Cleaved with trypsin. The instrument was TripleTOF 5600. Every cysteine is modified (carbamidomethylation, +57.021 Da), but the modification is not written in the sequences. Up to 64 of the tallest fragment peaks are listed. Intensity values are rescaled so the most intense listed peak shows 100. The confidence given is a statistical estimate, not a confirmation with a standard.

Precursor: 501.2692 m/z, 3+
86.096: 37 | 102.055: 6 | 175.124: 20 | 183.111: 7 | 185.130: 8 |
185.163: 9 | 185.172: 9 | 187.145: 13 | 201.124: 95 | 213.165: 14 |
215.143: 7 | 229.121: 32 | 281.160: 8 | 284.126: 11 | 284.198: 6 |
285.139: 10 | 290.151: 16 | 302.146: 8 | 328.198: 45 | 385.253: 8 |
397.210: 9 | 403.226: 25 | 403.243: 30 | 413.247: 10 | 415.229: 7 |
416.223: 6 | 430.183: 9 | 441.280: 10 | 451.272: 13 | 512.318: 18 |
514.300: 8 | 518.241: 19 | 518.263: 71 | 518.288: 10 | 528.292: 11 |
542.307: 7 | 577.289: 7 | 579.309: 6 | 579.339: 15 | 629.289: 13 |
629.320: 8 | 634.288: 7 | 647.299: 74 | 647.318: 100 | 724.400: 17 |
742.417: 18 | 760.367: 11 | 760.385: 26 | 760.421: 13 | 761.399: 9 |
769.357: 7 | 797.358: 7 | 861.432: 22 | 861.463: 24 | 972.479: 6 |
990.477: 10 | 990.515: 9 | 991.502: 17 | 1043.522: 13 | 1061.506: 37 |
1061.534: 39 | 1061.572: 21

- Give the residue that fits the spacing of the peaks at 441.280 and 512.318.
  Gap: 71.038 | Match: alanine (A) | Residue mass: 71.037

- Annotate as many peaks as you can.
  86.096 is Imm-L/I, 102.055 is Imm-E, 185.130 is int(IA), 201.124 is a2, 229.121 is b2, 284.198 is int(VIA), 290.151 is y2, 403.226 is y3, 441.280 is b4, 512.318 is b5, 518.263 is y4, 629.289 is y5-18, 647.299 is y5, 724.400 is b7-18, 760.385 is y6, 861.432 is y7, 972.479 is y8-18, 990.477 is y8, 1061.506 is y9

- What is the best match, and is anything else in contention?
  {"DIVIAETLEDLDR": "99%"}

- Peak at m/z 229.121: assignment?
  The peak at m/z 229.121 is the ion b2, which here means the first 2 residues (DI), charge 1+.